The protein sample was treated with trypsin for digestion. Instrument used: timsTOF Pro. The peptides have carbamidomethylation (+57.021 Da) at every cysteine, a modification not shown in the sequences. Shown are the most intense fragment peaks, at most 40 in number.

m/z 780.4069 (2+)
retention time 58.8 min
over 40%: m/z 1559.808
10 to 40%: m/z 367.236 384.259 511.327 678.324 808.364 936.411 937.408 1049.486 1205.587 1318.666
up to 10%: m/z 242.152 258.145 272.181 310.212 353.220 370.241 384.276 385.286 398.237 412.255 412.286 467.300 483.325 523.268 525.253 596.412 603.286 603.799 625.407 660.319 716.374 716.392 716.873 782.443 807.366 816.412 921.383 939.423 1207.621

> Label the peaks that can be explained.
y5+ 678.324 | y6+ 807.366 | y7+ 936.411 | y8+ 1049.486 | y8++ 525.253 | y10+ 1205.587 | y10++ 603.286 | y11+ 1318.666 | y12++ 716.374 | b3+ 242.152 | b5+ 412.255 | b6+ 511.327 | y2-H2O+ 258.145 | y5-H2O+ 660.319 | a5+ 384.259 | prec+ 1559.808 | y12++ 13C 716.873

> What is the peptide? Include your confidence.
AGLLGVLEEMRDEK, very high

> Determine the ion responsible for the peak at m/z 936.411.
For m/z 936.411, the assignment is y7+: the last 7 residues (EEMRDEK), charge 1+.